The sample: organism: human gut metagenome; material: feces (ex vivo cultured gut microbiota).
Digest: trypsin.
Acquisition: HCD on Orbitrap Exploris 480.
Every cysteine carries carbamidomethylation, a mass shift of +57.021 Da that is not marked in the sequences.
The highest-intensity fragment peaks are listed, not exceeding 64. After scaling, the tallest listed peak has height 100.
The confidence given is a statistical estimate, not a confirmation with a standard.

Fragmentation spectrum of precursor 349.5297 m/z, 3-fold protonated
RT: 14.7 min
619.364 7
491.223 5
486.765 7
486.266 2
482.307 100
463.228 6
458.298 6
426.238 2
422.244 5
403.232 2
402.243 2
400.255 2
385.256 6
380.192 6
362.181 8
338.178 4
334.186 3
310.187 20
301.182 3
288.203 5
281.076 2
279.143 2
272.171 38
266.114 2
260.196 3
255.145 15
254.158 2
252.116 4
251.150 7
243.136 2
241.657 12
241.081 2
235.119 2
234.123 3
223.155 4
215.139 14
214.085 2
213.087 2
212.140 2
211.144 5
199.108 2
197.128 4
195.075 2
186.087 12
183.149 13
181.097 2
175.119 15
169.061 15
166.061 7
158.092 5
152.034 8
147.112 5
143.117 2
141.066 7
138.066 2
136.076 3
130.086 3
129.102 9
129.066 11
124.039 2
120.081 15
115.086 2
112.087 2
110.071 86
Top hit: GQEIHPIPR
Confidence in the match: 0.99
Calculated monoisotopic mass: 1045.5669 Da
Intensity explained: 73%
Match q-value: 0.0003
Stretches of unproven order: G1-Q2, E3-I4
Identified fragments:
619.364 7 [y5]
491.223 5 [none]
486.765 7 [y8-NH3++]
486.266 2 [none]
482.307 100 [y4]
463.228 6 [none]
458.298 6 [none]
426.238 2 [none]
422.244 5 [y7-H2O++]
403.232 2 [none]
402.243 2 [none]
400.255 2 [none]
385.256 6 [y3]
380.192 6 [EIH internal]
362.181 8 [EIH-H2O internal]
338.178 4 [none]
334.186 3 [none]
310.187 20 [y5++]
301.182 3 [none]
288.203 5 [none]
281.076 2 [none]
279.143 2 [none]
272.171 38 [y2]
266.114 2 [none]
260.196 3 [none]
255.145 15 [y2-NH3]
254.158 2 [none]
252.116 4 [none]
251.150 7 [IH internal]
243.136 2 [EI internal]
241.657 12 [y4++]
241.081 2 [none]
235.119 2 [HP internal]
234.123 3 [none]
223.155 4 [IH-CO internal]
215.139 14 [EI-CO internal]
214.085 2 [none]
213.087 2 [none]
212.140 2 [none]
211.144 5 [PI internal]
199.108 2 [none]
197.128 4 [none]
195.075 2 [none]
186.087 12 [b2]
183.149 13 [PI-CO internal]
181.097 2 [none]
175.119 15 [y1]
169.061 15 [b2-NH3]
166.061 7 [none]
158.092 5 [a2]
152.034 8 [none]
147.112 5 [none]
143.117 2 [none]
141.066 7 [none]
138.066 2 [none]
136.076 3 [none]
130.086 3 [none]
129.102 9 [none]
129.066 11 [none]
124.039 2 [none]
120.081 15 [none]
115.086 2 [none]
112.087 2 [imm R-NH3]
110.071 86 [imm H]